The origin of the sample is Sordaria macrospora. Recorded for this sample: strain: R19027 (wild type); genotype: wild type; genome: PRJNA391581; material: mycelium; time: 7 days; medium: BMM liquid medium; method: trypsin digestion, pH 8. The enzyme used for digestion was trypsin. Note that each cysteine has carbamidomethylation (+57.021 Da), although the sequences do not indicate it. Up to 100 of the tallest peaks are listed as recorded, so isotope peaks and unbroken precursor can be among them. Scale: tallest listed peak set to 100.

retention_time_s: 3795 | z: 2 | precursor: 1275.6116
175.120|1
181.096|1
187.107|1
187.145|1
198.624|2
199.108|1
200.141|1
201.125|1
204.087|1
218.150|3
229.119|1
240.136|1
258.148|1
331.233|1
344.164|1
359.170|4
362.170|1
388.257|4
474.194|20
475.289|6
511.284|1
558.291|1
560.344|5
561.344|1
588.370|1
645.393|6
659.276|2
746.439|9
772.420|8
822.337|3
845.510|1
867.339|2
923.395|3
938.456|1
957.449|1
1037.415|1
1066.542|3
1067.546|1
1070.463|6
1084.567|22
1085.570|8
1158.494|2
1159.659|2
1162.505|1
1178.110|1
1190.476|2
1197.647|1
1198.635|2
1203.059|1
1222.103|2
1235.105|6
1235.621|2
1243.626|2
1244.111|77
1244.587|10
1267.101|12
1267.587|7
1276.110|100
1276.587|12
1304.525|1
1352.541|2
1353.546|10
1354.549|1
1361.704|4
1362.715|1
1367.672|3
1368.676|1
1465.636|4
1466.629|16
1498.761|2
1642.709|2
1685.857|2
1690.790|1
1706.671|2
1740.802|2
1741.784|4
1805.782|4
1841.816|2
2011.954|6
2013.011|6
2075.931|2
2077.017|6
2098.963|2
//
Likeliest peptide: RSDDGQYTFSM[+15.9949]SSGGLVTGLSGLAK
Posterior probability: 99%
PTMs: oxidation on M11
Formula: C107H172N30O40S
Calculated monoisotopic mass: 2549.2068 Da
Bond coverage: 16 of 24
Protein: Trehalose-6-phosphate synthase (SMACR_06043, A0A8S8ZHB7)
Species: Sordaria macrospora
Measured neutral mass: 2549.209 Da
Order not fixed by the main ion series: R1-D3, G5-Q6, S10-M11, S13-L16, A24-K25
Interpreted peaks: {"474.194": "b4+", "1267.101": "prec-NH3++", "746.439": "y8+", "645.393": "y7+", "1070.463": "b9+", "475.289": "y5+", "2077.017": "y21+", "388.257": "y4+", "359.170": "b3+", "822.337": "b7+", "923.395": "b8+", "218.150": "y2+", "2075.931": "b20+", "659.276": "b6+", "2098.963": "b21-CH4SO+", "1159.659": "y13+", "1304.525": "b11+", "845.510": "y9+", "588.370": "y6+", "201.125": "y2-NH3+", "331.233": "y3+", "200.141": "y2-H2O+"}
Looks chimeric with: SDMFAENAWHYIPGGTPDLGKDK, 2+, precursor 1275.10. Ions: y5+ 560.344, y7+ 772.420, y11+ 1084.567, y12+ 1197.647, b11+ 1352.541